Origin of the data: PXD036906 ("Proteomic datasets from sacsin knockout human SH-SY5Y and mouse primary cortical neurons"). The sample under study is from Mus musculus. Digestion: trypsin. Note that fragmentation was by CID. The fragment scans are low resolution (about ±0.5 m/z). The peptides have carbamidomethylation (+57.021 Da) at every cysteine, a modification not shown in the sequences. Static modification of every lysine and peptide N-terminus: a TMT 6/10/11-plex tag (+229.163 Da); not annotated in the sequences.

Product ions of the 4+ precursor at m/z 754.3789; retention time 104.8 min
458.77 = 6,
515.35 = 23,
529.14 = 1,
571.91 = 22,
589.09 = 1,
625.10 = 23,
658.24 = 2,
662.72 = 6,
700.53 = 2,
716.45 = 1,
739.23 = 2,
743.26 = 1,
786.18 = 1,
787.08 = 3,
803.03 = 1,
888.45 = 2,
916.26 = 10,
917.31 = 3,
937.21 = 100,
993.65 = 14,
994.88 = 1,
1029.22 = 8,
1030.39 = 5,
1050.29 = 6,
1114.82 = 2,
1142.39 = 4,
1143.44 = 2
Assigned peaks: 888.45 y15++ | 937.21 y16++ +P | 625.10 y16+++ | 993.65 y17++ +L | 662.72 y17+++ | 1050.29 y18++ +I | 787.08 b5+ | 916.26 b6+ +E | 458.77 b6++ | 515.35 b7++ +I | 1142.39 b8+ +L | 571.91 b8++ | 917.31 b6+ isotope
Putative IDs:
* GIEEEEILPGFILCDLNNLCHSGR [strong]
Mods: only the fixed ones
Formula: C127[13C]4H209N34[15N]O42S2
Calculated monoisotopic mass: 3013.4840 Da
Precursor mass error: +0.8 ppm
Protein: Eukaryotic peptide chain release factor GTP-binding subunit ERF3A (Gspt1, Q8R050)
Protein's organism: Mus musculus
Observed mass: 3013.486 Da